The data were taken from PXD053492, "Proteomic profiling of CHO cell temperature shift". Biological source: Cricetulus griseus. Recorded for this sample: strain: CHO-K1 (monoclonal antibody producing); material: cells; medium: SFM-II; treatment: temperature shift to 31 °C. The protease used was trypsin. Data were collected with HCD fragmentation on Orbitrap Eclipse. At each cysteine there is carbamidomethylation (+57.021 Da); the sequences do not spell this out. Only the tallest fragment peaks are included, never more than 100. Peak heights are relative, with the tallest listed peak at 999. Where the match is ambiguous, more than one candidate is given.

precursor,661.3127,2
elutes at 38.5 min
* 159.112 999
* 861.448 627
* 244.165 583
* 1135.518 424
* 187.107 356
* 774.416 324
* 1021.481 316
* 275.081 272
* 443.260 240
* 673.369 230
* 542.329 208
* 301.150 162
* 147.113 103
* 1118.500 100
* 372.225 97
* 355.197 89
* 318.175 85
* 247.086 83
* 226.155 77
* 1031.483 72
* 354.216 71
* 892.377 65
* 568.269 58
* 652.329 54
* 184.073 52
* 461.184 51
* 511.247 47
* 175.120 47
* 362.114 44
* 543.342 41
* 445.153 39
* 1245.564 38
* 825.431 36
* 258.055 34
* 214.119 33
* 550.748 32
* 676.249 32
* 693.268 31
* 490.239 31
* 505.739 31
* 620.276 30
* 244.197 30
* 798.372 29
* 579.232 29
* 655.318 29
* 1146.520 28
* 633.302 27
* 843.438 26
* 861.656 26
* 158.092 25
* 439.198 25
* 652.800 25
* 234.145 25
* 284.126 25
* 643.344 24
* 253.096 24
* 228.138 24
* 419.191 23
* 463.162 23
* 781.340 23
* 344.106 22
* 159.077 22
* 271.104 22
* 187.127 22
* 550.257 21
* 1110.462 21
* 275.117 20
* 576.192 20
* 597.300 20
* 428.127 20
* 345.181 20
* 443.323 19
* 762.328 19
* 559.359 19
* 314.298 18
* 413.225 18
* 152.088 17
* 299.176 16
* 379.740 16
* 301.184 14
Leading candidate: SVNCSTMVAQPK
Reliability: very strong, 99%
Alternatives: none in contention
Elemental formula: C53H92N16O19S2 | Theoretical neutral mass: 1320.6166 Da | Mass error: -4.4 ppm | Share of listed intensity explained: 78% | Backbone bonds with an ion: 10 of 11 | Order taken from the database: S1-V2
Fragment assignments: y1 (147.113), a2 (159.112), b2 (187.107), int. VN (214.119), y2-H2O (226.155), y2 (244.165), int. NC-CO (247.086), int. NC (275.081), b3-NH3 (284.126), b3 (301.150), y3-NH3 (355.197), int. NCS (362.114), y3 (372.225), y4 (443.260), b4 (461.184), int. NCST (463.162), y9^2+ (511.247), y5 (542.329), y10^2+ (568.269), p-NH3^2+ (652.800), y6 (673.369), y7 (774.416), y8-H2O (843.438), y8 (861.448), y9 (1021.481), y10-NH3 (1118.500), y10 (1135.518)